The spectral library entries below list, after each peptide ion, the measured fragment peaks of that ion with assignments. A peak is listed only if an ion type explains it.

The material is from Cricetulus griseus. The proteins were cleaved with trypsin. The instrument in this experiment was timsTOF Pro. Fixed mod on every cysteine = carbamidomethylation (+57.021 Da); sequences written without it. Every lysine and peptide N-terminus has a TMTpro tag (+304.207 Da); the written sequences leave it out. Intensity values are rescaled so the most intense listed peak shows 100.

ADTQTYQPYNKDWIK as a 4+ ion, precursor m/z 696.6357
136.077:100 <imm. Y>
376.255:11 <b1>
451.320:12 <y1>
491.278:14 <b2>
564.401:7 <y2>
574.313:5 <b3-H2O>
592.325:23 <b3>
720.383:25 <b4>
803.422:15 <y14^3>
804.396:3 <b5-NH3>
821.430:23 <b5>
922.493:8 <int(PYNKD)>
984.488:6 <b6>
1112.567:3 <b7>
1671.971:17 <y8>
Match confidence: very high

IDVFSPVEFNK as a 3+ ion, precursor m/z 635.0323
120.081:100 <imm. F>
305.213:2 <cleaved tag>
418.297:7 <b1>
451.318:11 <y1>
533.323:49 <b2>
565.362:21 <y2>
604.397:6 <a3>
632.391:49 <b3>
712.428:18 <y3>
779.461:31 <b4>
838.495:2 <a5>
841.474:9 <y4>
848.481:32 <b5-H2O>
866.491:30 <b5>
940.547:1 <y5>
Match confidence: very high

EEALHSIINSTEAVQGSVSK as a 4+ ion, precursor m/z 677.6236
110.072:100 <imm. H>
434.262:15 <b1>
451.318:21 <y1>
538.348:69 <y2>
656.365:30 <b9^2>
747.418:34 <b4>
763.469:13 <y5-H2O>
781.470:32 <y5>
884.473:44 <b5>
953.499:41 <b6-H2O>
971.510:56 <b6>
1066.572:62 <b7-H2O>
1084.596:46 <b7>
1197.676:47 <b8>
1380.743:19 <b10-H2O>
1481.789:50 <b11-H2O>
1611.832:25 <b12-NH3>
1623.867:13 <y13>
1628.856:18 <b12>
1699.869:37 <b13>
Match confidence: very high

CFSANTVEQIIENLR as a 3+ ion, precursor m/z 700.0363
120.082:100 <imm. F>
175.121:42 <y1>
465.243:45 <b1>
531.289:20 <y4>
612.315:40 <b2>
644.369:64 <y5>
671.346:16 <a3>
681.328:30 <b3-H2O>
742.386:9 <a4>
757.454:48 <y6>
770.383:66 <b4>
868.486:14 <y7-NH3>
884.424:27 <b5>
885.512:74 <y7>
957.471:9 <a6>
967.460:22 <b6-H2O>
985.476:34 <b6>
996.546:9 <y8-H2O>
1014.556:78 <y8>
Match confidence: very high

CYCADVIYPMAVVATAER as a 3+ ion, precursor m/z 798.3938
136.077:100 <imm. Y>
465.244:14 <b1>
547.282:11 <y5>
628.304:18 <b2>
646.351:16 <y6>
745.420:18 <y7>
788.337:9 <b3>
816.454:21 <y8>
859.378:9 <b4>
947.501:14 <y9>
974.402:77 <b5>
1044.550:69 <y10>
1073.469:28 <b6>
1186.556:13 <b7>
1207.612:15 <y11>
Match confidence: very high